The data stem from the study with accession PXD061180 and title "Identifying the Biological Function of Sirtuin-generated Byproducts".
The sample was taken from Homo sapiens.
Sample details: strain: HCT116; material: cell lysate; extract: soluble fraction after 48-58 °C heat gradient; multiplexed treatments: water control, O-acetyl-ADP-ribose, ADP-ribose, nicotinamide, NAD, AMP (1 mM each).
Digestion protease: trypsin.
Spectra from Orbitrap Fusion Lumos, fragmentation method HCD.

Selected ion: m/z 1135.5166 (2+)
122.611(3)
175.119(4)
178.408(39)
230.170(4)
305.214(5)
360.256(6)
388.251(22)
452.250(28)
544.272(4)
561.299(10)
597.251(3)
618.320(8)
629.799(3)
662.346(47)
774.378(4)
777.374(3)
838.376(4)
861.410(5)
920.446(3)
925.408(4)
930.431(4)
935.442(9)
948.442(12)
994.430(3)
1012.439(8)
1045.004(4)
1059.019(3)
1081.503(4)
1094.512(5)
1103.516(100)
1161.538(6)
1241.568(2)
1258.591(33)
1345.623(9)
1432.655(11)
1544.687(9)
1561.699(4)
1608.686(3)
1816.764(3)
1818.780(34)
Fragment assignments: y1+ (175.119); y5+ (561.299); y6+ (662.346); y7+ (777.374); y9+ (935.442); y11+ (1161.538); y12+ (1258.591); y12++ (629.799); y13+ (1345.623); y14+ (1432.655); y15+ (1561.699); y17+ (1818.780); b1+ (452.250); b4+ (838.376); b5+ (925.408); b6+ (1012.439); b12+ (1608.686); y5-NH3+ (544.272); y12-NH3+ (1241.568); b4-CH4SO+ (774.378); b5-CH4SO+ (861.410); b6-CH4SO+ (948.442); b6-H2O+ (994.430); b12-CH4SO+ (1544.687); precursor-CH4SO++ (1103.516); int PPESAD (597.251); whole tag (305.214)
Proposed peptides:
  (tmtpro)-M(ox)PC(cam)ESSPPESADTPTSTR (0.99)
Elemental formula: C85[13C]7H149N23[15N]2O37S2
Error: +1.0 ppm
From protein: Proliferation marker protein Ki-67 (MKI67, P46013)
Position in protein: 1371-1388
Precursor neutral mass: 2269.019 Da
Residues whose order the peaks leave open: P2-C3, P8-E9, S10-A11, P14-T17